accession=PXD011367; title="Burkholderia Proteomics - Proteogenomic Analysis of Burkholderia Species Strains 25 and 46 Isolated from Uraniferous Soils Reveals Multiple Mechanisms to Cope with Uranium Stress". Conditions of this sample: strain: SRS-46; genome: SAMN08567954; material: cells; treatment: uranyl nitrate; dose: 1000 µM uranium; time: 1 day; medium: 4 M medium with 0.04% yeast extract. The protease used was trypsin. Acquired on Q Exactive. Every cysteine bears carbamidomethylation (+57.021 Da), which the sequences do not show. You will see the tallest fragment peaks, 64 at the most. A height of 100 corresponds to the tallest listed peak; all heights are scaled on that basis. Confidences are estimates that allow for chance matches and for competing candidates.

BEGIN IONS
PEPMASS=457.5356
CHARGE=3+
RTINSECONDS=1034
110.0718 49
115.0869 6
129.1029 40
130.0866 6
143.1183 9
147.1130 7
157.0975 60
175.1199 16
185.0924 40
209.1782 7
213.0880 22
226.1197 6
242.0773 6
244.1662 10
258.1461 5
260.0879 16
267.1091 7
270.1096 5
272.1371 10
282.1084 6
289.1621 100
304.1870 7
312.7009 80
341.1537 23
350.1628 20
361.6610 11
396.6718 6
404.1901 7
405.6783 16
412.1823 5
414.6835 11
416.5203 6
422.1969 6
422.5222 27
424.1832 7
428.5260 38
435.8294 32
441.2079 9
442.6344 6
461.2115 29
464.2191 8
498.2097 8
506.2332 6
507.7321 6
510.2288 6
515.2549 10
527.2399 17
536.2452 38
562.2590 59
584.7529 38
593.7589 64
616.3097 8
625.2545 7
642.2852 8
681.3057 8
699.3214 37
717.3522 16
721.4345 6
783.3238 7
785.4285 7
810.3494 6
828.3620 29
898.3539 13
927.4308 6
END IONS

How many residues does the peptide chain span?
Residues: 13.

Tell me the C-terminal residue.
R = arginine.

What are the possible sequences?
{"SPDGSVEHTGDNR": "confident, 99%"}

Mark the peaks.
imm(H): 110.0718
a2: 157.0975
y1: 175.1199
b2: 185.0924
PD internal: 213.0880
DGS-H2O internal: 242.0773
DGS internal: 260.0879
EH internal: 267.1091
PDG internal: 270.1096
y2-NH3: 272.1371
b3-H2O: 282.1084
y2: 289.1621
y6-H2O++: 341.1537
y6++: 350.1628
y3: 404.1901
y7-H2O++: 405.6783
y7++: 414.6835
y12+++: 428.5260
y4: 461.2115
y8++: 464.2191
y9++: 507.7321
y10-H2O++: 527.2399
y10++: 536.2452
y5: 562.2590
y11-H2O++: 584.7529
y11++: 593.7589
y12++: 642.2852
y6-H2O: 681.3057
y6: 699.3214
y7-H2O: 810.3494
y7: 828.3620
y8: 927.4308